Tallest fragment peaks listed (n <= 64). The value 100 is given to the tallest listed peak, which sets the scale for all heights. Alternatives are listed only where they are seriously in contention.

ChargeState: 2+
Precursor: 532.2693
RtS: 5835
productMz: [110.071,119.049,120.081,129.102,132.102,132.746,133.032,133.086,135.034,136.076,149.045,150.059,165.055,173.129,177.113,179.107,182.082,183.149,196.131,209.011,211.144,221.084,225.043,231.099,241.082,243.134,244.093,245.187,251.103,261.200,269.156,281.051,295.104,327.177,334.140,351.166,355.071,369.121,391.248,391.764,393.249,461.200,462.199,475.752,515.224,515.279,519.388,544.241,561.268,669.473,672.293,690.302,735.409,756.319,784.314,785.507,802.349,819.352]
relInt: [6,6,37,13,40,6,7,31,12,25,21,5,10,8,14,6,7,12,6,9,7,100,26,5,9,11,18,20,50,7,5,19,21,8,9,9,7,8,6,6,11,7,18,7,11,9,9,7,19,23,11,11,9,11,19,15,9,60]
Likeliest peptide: FADQVEEIL
Match confidence: 0.99
Elemental formula: C48H74N10O17 | Mass error: +0.7 ppm | Matched intensity: 26% | Cleavages seen: 6 of 8 | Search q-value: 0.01 | Protein match: Nucleolar RNA helicase 2 (DDX21, Q9NR30) | Location: 349-357 | Organism: Homo sapiens
Annotation: 120.081 F immonium; 132.102 y1; 245.187 y2; 334.140 b3; 462.199 b4; 544.241 b5-NH3; 561.268 b5; 672.293 b6-H2O; 690.302 b6; 819.352 b7

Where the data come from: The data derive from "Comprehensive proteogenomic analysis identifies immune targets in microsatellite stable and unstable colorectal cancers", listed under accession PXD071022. The biological material was derived from Homo sapiens. Recorded for this sample: material: primary tumor tissue (rectum); clinical group: rectum adenocarcinoma; extract: HLA class I peptides (W6/32 immunoprecipitation). Protease digestion: not performed. Spectra from Orbitrap Ascend.